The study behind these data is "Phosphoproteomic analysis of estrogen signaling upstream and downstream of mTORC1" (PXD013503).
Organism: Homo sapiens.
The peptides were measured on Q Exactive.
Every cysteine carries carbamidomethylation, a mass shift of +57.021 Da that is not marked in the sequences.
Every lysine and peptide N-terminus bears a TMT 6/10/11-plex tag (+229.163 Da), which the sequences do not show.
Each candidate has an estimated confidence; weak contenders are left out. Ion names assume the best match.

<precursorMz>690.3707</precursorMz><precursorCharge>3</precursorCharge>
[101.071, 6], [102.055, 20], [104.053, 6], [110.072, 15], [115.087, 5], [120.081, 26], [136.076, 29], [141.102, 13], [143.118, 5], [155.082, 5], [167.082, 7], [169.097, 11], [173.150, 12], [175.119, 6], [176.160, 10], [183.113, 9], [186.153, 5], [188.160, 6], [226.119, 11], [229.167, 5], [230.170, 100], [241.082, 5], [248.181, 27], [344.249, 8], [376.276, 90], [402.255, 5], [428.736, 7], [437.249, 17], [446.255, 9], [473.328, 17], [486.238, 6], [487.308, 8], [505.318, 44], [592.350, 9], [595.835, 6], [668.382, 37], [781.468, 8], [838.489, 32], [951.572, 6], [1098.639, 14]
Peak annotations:
- y1 +K, 376.276
- y2 +E, 505.318
- y3 +Y, 668.382
- y4 +L, 781.468
- y5 +G, 838.489
- y6 +L, 951.572
- y7 +F, 1098.639
- b5 2+, 486.238
- y2-H2O, 487.308
- b5-H3PO4 2+, 437.249
- b8-H3PO4 2+, 595.835
- immonium E, 102.055
- immonium F, 120.081
- immonium Y, 136.076
- cleaved tag, 230.170
Call: RRFS(ph)DFLGLYEK
Probability correct: 99%
PTMs: phosphorylation on S4; Error: -0.5 ppm; Intensity explained: 67%